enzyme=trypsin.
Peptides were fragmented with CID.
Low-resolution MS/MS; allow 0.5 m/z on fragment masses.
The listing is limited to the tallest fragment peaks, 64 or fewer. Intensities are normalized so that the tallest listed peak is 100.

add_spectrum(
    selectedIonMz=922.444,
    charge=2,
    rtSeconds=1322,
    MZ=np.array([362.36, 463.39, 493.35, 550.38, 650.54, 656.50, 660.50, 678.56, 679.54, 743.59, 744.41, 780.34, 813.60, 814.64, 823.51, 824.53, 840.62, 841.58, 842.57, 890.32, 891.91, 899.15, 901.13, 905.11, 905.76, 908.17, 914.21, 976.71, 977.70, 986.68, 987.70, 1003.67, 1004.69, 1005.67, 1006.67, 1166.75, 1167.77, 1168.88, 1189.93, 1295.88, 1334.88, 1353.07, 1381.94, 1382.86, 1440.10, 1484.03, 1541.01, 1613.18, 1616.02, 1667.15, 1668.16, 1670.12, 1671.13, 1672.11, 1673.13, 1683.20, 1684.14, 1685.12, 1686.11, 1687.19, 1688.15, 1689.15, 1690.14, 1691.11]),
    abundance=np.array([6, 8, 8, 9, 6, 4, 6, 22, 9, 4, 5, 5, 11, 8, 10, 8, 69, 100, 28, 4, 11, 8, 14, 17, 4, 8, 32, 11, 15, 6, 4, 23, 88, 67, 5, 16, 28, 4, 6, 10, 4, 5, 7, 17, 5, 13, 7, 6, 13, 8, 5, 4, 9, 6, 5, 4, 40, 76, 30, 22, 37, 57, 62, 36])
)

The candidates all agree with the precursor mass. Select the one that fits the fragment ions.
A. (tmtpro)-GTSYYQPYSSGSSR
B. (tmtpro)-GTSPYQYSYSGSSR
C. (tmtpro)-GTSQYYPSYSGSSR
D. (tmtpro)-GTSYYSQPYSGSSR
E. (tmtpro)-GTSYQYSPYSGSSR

Final answer: C, (tmtpro)-GTSQYYPSYSGSSR.

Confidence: 99%
Interpreted peaks: 493.35 [y(5)], 656.50 [y(6) +Y], 743.59 [y(7) +S], 840.62 [y(8) +P], 1003.67 [y(9) +Y], 1166.75 [y(10) +Y], 362.36 [b(1) +(tmtpro)-G], 463.39 [b(2) +T], 550.38 [b(3) +S], 678.56 [b(4) +Q], 841.58 [b(5) +Y], 1004.69 [b(6) +Y], 1670.12 [b(13)], 660.50 [b(4)-H2O], 1334.88 [b(9)-NH3], 650.54 [a(4)], 813.60 [a(5)], 976.71 [a(6)], 823.51 [b(5)-H2O or y(8)-NH3], 679.54 [b(4) iso1], 842.57 [b(5) iso1], 1005.67 [b(6) iso1]